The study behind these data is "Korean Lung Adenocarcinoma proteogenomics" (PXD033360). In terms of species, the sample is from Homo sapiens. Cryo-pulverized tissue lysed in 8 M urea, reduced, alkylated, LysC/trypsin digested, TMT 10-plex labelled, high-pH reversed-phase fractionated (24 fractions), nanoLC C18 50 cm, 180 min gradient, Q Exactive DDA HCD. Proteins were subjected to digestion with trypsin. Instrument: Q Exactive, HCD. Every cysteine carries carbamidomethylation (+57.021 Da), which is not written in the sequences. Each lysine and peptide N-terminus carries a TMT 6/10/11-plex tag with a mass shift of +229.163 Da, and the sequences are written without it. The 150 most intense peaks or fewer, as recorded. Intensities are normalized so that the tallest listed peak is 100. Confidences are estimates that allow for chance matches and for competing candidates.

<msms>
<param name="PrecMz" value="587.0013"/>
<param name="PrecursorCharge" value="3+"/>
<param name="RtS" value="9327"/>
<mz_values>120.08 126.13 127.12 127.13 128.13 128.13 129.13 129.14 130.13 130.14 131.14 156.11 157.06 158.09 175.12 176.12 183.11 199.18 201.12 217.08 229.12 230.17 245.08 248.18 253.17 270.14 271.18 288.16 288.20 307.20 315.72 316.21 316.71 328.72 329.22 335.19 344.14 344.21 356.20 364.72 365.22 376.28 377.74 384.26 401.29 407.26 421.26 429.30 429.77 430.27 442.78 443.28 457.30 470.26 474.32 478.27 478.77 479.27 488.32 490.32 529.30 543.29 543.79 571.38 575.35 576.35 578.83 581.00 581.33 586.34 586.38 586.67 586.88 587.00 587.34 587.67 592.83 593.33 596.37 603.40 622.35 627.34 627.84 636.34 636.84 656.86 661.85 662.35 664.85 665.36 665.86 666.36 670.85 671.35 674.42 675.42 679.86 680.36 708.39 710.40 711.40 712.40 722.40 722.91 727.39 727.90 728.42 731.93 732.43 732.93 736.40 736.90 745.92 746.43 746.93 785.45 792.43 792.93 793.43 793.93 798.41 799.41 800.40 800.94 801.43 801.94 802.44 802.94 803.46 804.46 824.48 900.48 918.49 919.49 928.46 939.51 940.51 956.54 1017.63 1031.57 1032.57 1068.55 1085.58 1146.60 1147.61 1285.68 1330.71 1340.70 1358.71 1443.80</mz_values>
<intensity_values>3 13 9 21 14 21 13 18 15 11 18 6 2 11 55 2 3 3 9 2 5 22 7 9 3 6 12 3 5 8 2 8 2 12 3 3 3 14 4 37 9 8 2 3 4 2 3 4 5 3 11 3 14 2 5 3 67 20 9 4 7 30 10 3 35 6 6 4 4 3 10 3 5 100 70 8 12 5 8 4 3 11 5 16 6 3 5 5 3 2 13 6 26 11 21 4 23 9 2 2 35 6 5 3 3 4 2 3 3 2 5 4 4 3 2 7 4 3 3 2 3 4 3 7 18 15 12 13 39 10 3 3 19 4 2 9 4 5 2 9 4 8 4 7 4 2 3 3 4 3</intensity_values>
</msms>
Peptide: NLRDIDEVSSLLR
Assignment confidence: high
PTMs: only the fixed ones
Elemental formula: C72[13C]4H132N21[15N]O25
Monoisotopic mass: 1757.9839 Da
Matched intensity: 79%
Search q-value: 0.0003
Stretches of unproven order: none
Explained peaks:
m/z 175.12: y1
m/z 288.20: y2
m/z 401.29: y3
m/z 488.32: y4
m/z 575.35: y5
m/z 674.42: y6
m/z 803.46: y7
m/z 918.49: y8
m/z 1031.57: y9
m/z 1146.60: y10
m/z 708.39: y12++
m/z 344.21: b1
m/z 457.30: b2
m/z 307.20: b3++
m/z 728.42: b4
m/z 364.72: b4++
m/z 421.26: b5++
m/z 956.54: b6
m/z 478.77: b6++
m/z 1085.58: b7
m/z 543.29: b7++
m/z 592.83: b8++
m/z 636.34: b9++
m/z 1358.71: b10
m/z 679.86: b10++
m/z 736.40: b11++
m/z 158.09: y1-NH3
m/z 271.18: y2-NH3
m/z 384.26: y3-NH3
m/z 785.45: y7-H2O
m/z 900.48: y8-H2O
m/z 1285.68: y11-NH3
m/z 596.37: b3-NH3
m/z 711.40: b4-NH3
m/z 356.20: b4-NH3++
m/z 824.48: b5-NH3
m/z 939.51: b6-NH3
m/z 470.26: b6-NH3++
m/z 1068.55: b7-NH3
m/z 627.34: b9-H2O++
m/z 1340.70: b10-H2O
m/z 670.85: b10-H2O++
m/z 727.39: b11-H2O++
m/z 429.30: a2
m/z 1330.71: a10
m/z 581.00: p-H2O+++
m/z 587.00: p+++
m/z 183.11: SL-H2O internal
m/z 201.12: SL internal
m/z 217.08: DE-CO internal
m/z 229.12: DI internal
m/z 245.08: DE internal
m/z 270.14: SSL-H2O internal
m/z 288.16: SSL internal
m/z 344.14: DID internal
m/z 230.17: whole tag
m/z 126.13: tag reporter
m/z 127.12: tag reporter
m/z 127.13: tag reporter
m/z 128.13: tag reporter
m/z 128.13: tag reporter
m/z 129.13: tag reporter
m/z 129.14: tag reporter
m/z 130.13: tag reporter
m/z 130.14: tag reporter
m/z 131.14: tag reporter
m/z 176.12: y1 13C
m/z 365.22: b4++ 13C
m/z 479.27: b6++ 13C
m/z 543.79: b7++ 13C
m/z 576.35: y5 13C
m/z 581.33: p-H2O+++ 13C
m/z 587.34: p+++ 13C
m/z 587.67: p+++ 13C2
m/z 593.33: b8++ 13C
m/z 627.84: b9-H2O++ 13C
m/z 636.84: b9++ 13C
m/z 671.35: b10-H2O++ 13C
m/z 675.42: y6 13C
m/z 680.36: b10++ 13C
m/z 712.40: b4-NH3 13C
m/z 727.90: b11-H2O++ 13C
m/z 736.90: b11++ 13C
m/z 804.46: y7 13C
m/z 919.49: y8 13C
m/z 940.51: b6-NH3 13C
m/z 1032.57: y9 13C
m/z 1147.61: y10 13C